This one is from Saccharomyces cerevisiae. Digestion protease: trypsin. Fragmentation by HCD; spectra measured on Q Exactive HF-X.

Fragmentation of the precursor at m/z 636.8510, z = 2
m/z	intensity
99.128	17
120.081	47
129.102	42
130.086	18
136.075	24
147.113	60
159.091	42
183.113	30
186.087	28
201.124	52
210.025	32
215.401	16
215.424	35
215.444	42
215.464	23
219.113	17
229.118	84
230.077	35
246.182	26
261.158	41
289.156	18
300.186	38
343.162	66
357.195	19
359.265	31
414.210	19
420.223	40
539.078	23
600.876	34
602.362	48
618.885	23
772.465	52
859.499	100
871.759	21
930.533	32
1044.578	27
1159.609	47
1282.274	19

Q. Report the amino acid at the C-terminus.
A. Lysine, i.e. K.

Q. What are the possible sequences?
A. IDNASGIGWLVK - confident

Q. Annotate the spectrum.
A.
859.499 → y(8)
229.118 → b(2)
343.162 → b(3)
147.113 → y(1)
201.124 → a(2)
772.465 → y(7)
602.362 → y(5)
1159.609 → y(11)
129.102 → y(1)-H2O
159.091 → imm W
230.077 → int(DN)
930.533 → y(9)
359.265 → y(3)
186.087 → int(NA)
1044.578 → y(10)
246.182 → y(2)
414.210 → int(GIGW)
130.086 → y(1)-NH3

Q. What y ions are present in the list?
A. y1, y2, y3, y5, y7, y8, y9, y10 and y11.

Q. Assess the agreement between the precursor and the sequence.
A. Calc. m/z 636.8510, error 0.0 ppm.

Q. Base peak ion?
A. For m/z 859.499, the assignment is y(8): the last 8 residues (SGIGWLVK), charge 1+.

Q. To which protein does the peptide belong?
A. Rab guanine nucleotide exchange factor SEC2 (SEC2, P17065), residues 263 to 274.